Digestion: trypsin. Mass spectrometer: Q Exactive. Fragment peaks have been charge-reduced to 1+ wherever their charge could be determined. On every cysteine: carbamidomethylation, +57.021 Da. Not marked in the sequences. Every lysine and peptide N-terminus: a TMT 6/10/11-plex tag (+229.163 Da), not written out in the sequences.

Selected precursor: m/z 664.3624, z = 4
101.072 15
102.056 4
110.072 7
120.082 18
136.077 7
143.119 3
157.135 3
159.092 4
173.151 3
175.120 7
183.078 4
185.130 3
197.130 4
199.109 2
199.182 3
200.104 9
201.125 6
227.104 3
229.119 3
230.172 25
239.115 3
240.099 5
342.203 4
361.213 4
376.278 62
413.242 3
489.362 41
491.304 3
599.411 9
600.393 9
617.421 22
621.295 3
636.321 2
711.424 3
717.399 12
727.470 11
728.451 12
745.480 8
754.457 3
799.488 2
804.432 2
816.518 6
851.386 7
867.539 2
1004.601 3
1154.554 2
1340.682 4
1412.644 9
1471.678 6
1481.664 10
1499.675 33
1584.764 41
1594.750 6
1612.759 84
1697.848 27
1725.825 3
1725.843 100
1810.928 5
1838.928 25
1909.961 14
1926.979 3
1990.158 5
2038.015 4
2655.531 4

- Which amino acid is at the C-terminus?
  K (lysine).

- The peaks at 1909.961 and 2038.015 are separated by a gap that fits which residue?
  The spacing of 128.054 matches glutamine (Q), whose residue mass is 128.059.

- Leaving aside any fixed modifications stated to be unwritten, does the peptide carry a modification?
  No, nothing to report.

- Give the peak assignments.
  376.278 y1; 489.362 y2; 617.421 y3; 745.480 y4; 816.518 y5; 361.213 b1; 621.295 b3; 851.386 b5; 1154.554 b7; 1412.644 b9; 1499.675 b10; 1612.759 b11; 1725.843 b12; 1838.928 b13; 1909.961 b14; 2038.015 b15; 599.411 y3-H2O; 600.393 y3-NH3; 727.470 y4-H2O; 728.451 y4-NH3; 799.488 y5-NH3; 1481.664 b10-H2O; 1594.750 b11-H2O; 1471.678 a10; 1584.764 a11; 1697.848 a12; 1810.928 a13; 157.135 int(IA-CO); 185.130 int(IA); 200.104 int(AQ); 201.125 int(SL); 101.072 imm Q; 102.056 imm E; 120.082 imm F; 230.172 whole tag

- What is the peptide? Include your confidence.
  1. MMETEFREESLLIAQQLK | high, 99%